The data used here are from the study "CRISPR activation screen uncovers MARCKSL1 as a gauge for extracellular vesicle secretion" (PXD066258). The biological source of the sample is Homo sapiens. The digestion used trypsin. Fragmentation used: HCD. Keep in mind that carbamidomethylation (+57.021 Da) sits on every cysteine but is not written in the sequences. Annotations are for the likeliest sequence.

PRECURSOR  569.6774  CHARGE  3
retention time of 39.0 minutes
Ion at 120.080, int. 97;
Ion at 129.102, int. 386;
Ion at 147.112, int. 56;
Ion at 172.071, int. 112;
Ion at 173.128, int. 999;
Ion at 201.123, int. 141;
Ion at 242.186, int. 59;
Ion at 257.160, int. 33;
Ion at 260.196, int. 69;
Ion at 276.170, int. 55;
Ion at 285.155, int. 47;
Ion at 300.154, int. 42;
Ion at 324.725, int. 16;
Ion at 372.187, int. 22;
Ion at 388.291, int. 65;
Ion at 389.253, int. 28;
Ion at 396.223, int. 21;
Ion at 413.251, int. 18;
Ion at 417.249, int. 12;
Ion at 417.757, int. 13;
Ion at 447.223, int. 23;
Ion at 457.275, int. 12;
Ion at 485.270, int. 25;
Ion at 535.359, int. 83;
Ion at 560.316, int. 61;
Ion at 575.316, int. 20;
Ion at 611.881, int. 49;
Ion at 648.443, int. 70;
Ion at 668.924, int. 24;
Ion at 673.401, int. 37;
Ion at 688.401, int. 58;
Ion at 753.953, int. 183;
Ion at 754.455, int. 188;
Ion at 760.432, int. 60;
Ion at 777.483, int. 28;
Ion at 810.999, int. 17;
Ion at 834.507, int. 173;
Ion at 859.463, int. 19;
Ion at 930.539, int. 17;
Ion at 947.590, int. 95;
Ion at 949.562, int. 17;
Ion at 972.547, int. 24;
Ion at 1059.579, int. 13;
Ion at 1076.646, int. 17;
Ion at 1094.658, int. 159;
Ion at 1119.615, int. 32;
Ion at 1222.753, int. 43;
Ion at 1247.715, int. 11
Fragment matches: 147.112 -> y1; 260.196 -> y2; 388.291 -> y3; 535.359 -> y4; 648.443 -> y5; 324.725 -> y5 2+; 777.483 -> y6; 834.507 -> y7; 417.757 -> y7 2+; 947.590 -> y8; 1094.658 -> y9; 1222.753 -> y10; 611.881 -> y10 2+; 753.953 -> y13 2+; 201.123 -> b2; 372.187 -> b4; 485.270 -> b5; 760.432 -> b7; 930.539 -> b9; 1059.579 -> b10; 129.102 -> y1-H2O; 242.186 -> y2-H2O; 1076.646 -> y9-H2O; 173.128 -> a2; 457.275 -> a5; 172.071 -> internal-GN; 276.170 -> internal-KF; 285.155 -> internal-IGN; 300.154 -> internal-IGE; 389.253 -> internal-IKF; 413.251 -> internal-GNIK; 447.223 -> internal-FIGE; 120.080 -> imm F; 754.455 -> y13 2+ isotope
Match: SIGNIKFIGELFKLK
ID confidence: about even, 50%
Could also be: SLGNIKFIGELFKLK - about even, 50%
The sequence fits with Ile and with Leu.
Observed mass: 1706.010 Da